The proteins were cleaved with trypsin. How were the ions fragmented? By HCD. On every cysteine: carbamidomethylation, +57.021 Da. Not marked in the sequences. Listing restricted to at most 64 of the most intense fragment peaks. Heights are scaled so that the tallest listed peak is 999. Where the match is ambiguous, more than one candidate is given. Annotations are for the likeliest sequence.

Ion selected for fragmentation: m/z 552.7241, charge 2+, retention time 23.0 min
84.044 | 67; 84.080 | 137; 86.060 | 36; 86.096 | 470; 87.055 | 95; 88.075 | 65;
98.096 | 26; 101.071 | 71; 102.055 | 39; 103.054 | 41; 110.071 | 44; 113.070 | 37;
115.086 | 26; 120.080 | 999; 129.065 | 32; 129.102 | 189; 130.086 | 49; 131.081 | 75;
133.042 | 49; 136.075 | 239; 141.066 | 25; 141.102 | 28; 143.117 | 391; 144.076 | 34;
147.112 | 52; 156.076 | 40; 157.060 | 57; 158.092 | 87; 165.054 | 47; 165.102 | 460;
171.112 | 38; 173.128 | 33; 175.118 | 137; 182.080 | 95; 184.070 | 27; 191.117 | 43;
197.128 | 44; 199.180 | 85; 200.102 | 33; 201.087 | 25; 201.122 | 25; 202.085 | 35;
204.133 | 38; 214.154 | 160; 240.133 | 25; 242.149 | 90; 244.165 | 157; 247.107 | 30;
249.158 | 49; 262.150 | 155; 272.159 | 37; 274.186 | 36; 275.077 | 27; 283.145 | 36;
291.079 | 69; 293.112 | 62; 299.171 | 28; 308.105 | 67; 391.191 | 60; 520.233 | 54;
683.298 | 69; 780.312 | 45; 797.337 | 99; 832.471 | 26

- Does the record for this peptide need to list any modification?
  The answer is no.

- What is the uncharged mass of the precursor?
  1103.434 Da = 2 × (m/z − 1.00728).

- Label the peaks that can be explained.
  84.04,E-H2O immonium
87.06,N immonium
102.06,E immonium
120.08,F immonium
133.04,C(cam) immonium
136.08,Y immonium
158.09,y1-NH3
175.12,y1
262.15,y2
308.11,b2
391.19,y3
520.23,y4
683.30,y5
780.31,y6-NH3
797.34,y6

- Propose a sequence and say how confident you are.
  FCNYEESR
Confidence in the match: 0.99